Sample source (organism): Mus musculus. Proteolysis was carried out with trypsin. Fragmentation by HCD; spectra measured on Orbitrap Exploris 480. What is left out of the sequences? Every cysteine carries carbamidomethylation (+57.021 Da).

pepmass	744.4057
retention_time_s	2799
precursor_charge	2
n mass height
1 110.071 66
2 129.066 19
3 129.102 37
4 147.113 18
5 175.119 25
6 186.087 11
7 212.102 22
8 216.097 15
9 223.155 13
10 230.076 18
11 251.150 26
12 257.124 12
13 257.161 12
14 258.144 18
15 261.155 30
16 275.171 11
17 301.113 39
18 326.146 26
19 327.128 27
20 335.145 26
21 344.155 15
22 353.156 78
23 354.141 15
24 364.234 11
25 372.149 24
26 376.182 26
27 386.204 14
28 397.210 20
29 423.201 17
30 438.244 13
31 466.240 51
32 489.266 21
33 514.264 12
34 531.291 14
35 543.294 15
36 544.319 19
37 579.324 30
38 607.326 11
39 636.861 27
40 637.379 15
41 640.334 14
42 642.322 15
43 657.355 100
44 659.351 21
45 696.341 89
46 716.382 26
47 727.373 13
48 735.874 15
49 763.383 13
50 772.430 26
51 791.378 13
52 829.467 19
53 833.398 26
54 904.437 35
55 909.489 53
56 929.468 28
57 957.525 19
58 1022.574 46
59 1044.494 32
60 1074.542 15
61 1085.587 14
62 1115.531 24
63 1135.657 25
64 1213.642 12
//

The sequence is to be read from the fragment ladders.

For the precursor at m/z 744.4057 in charge state 2+, the neutral mass is 1486.797 Da.

y ions: C-terminus first, starting mass water plus a proton (19.018):
y1 147.113: +128.095 = K
y2 275.171: +128.058 = Q
y4 531.291: +256.120 = perhaps Q + Q
y5 659.351: +128.060 = Q
y6 772.430: +113.079 = L/I
y7 909.489: +137.059 = H
y8 1022.574: +113.085 = L/I
y9 1135.657: +113.083 = L/I
Beyond the last y ion, up to the whole peptide (MH+): 352.15 = an unassigned stretch

b series (read from the N-terminus; start 1.007, a proton):
b2 216.097: +215.090 = a gap, perhaps N + T, or Q + S
b3 353.156: +137.059 = H
b4 466.240: +113.084 = L/I
b5 579.324: +113.084 = L/I
b6 716.382: +137.058 = H
b7 829.467: +113.085 = L/I
b8 957.525: +128.058 = Q
b9 1085.587: +128.062 = Q
b10 1213.642: +128.055 = Q
Beyond the last b ion, up to the whole peptide (MH+, less water): 256.15 = a gap, perhaps K + Q

Result: [215.090]HLLHLQQQQK, incomplete where a mass is shown. I and L are not distinguished.

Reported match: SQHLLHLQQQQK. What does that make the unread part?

215.090: SQ, 215.091 by calculation
Calculated mass 1486.800 Da; observed 1486.797 Da.

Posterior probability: 0.99
Matched peaks: 147.113: y1 | 275.171: y2 | 531.291: y4 | 659.351: y5 | 772.430: y6 | 909.489: y7 | 1022.574: y8 | 1135.657: y9 | 636.861: y10++ | 216.097: b2 | 353.156: b3 | 466.240: b4 | 579.324: b5 | 716.382: b6 | 829.467: b7 | 957.525: b8 | 1085.587: b9 | 543.294: b9++ | 1213.642: b10 | 607.326: b10++ | 129.102: y1-H2O | 257.161: y2-H2O | 258.144: y2-NH3 | 386.204: y3-NH3 | 514.264: y4-NH3 | 642.322: y5-NH3 | 335.145: b3-H2O | 438.244: a4 | 223.155: internal HL-CO | 251.150: internal HL | 257.124: internal QQ | 364.234: internal HLL | 110.071: immonium H
Further peaks fit a co-eluting peptide: AGGDAADGSQPALDNK, 2+, precursor 743.84. Ions: 129.066: b2 | 186.087: b3 | 261.155: y2 | 301.113: b4 | 372.149: b5 | 376.182: y3 | 489.266: y4 | 657.355: y6 | 929.468: y9 | 1044.494: y10 | 1115.531: y11